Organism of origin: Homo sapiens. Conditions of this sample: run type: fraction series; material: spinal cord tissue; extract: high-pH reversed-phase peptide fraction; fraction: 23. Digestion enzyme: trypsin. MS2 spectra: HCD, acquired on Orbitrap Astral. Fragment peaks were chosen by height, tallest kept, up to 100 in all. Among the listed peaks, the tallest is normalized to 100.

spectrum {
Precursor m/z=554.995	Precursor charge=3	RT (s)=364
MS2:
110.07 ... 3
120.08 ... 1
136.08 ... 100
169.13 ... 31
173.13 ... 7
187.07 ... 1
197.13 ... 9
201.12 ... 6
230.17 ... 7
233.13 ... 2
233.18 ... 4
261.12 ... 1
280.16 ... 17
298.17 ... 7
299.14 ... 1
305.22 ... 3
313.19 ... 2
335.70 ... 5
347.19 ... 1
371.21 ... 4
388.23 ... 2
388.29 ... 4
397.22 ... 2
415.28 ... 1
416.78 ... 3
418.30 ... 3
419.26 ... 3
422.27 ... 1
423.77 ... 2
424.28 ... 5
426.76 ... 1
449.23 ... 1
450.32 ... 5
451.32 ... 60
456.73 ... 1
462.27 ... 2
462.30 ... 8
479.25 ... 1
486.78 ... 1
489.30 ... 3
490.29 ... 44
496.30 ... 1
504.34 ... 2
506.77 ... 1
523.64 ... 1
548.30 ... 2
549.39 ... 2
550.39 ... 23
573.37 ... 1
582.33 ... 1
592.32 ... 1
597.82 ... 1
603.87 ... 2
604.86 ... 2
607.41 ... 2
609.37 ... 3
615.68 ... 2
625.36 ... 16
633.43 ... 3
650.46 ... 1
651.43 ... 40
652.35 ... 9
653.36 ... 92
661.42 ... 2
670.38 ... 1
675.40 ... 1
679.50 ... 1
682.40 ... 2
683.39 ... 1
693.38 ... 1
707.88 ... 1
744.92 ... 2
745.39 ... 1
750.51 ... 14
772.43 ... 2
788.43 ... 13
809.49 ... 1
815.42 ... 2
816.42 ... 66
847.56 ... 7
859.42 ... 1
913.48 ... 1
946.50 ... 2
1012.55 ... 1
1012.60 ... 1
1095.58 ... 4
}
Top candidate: [TMTpro]-GGAYYPVTVK[TMTpro], 0.99
Calculated mass: 1661.9638 Da | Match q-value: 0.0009 | Measured neutral mass: 1661.963 Da
Annotated peaks: Imm-Y = 136.08, int(PV-CO) = 169.13, int(VT-CO) = 173.13, int(PV) = 197.13, int(VT) = 201.12, int(YP-CO) = 233.13, int(YP) = 261.12, int(PVT-H2O) = 280.16, int(PVT) = 298.17, tag ion = 305.22, y5-H2O++ = 415.28, b2+ = 419.26, y5++ = 424.28, y1+ = 451.32, a3+ = 462.30, b3+ = 490.29, y2+ = 550.39, a4+ = 625.36, y3-H2O+ = 633.43, y3+ = 651.43, b4+ = 653.36, y4+ = 750.51, a5+ = 788.43, b5+ = 816.42, y5+ = 847.56, b6+ = 913.48, b7+ = 1012.55, b8-H2O+ = 1095.58